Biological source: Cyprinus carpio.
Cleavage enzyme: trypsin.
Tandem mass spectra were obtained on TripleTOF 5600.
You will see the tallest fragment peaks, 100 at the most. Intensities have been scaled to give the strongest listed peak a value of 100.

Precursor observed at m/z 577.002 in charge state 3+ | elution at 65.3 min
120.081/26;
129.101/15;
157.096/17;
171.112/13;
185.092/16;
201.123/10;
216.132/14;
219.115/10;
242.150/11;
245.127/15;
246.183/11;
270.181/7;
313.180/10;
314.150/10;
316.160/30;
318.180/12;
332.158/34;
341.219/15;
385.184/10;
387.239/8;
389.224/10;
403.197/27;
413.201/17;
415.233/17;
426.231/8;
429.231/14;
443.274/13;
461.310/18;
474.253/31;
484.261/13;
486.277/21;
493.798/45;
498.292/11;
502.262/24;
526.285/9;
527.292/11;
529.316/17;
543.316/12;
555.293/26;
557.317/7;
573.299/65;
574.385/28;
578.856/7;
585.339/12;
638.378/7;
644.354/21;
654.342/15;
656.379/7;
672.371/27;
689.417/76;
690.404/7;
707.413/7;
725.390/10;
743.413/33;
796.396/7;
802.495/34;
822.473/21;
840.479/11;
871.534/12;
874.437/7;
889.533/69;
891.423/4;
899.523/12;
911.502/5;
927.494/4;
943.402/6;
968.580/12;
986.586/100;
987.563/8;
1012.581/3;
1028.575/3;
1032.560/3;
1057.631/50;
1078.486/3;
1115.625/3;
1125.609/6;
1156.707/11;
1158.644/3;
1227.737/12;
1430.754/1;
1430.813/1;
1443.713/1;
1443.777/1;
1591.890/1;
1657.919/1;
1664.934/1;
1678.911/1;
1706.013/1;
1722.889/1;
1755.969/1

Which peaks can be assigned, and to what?
| m/z | ion |
|---|---|
| 246.183 | y2 +VK |
| 461.310 | y4 +SK |
| 574.385 | y5 +L |
| 689.417 | y6 +D |
| 802.495 | y7 +L |
| 889.533 | y8 +S |
| 986.586 | y9 +P |
| 493.798 | y9²⁺ |
| 1057.631 | y10 +A |
| 529.316 | y10²⁺ |
| 1156.707 | y11 +V |
| 578.856 | y11²⁺ |
| 1227.737 | y12 +A |
| 185.092 | b2 +SP |
| 332.158 | b3 +F |
| 403.197 | b4 +A |
| 502.262 | b5 +V |
| 573.299 | b6 +A |
| 672.371 | b7 +V |
| 743.413 | b8 +A |
| 927.494 | b10 +PS |
| 129.101 | y1-H2O |
| 871.534 | y8-H2O |
| 968.580 | y9-H2O |
| 690.404 | y14-H2O²⁺ |
| 314.150 | b3-H2O |
| 385.184 | b4-H2O |
| 484.261 | b5-H2O |
| 555.293 | b6-H2O |
| 725.390 | b8-H2O |
| 157.096 | a2 |
| 171.112 | internal AV |
| 201.123 | internal SL |
| 219.115 | internal FA |
| 242.150 | internal AVA |
| 245.127 | internal PF |
| 270.181 | internal VAV |
| 318.180 | internal FAV |
| 341.219 | internal AVAV |
| 413.201 | internal PSLD |
| 415.233 | internal PFAV |
| 429.231 | internal SLDL |
| 526.285 | internal PSLDL |
| 585.339 | internal PFAVAV |
| 120.081 | imm F |

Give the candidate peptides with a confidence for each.
SPFAVAVAPSLDLSKVK, highly likely, 95%

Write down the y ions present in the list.
y2, y4, y5, y6, y7, y8, y9, y10, y11 and y12.

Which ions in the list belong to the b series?
b2, b3, b4, b5, b6, b7, b8 and b10.

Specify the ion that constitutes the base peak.
The peak at m/z 986.586 belongs to y9, i.e. the last 9 residues (PSLDLSKVK), charge 1+.

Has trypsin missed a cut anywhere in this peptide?
Cleavage was missed after K15, for a total of 1.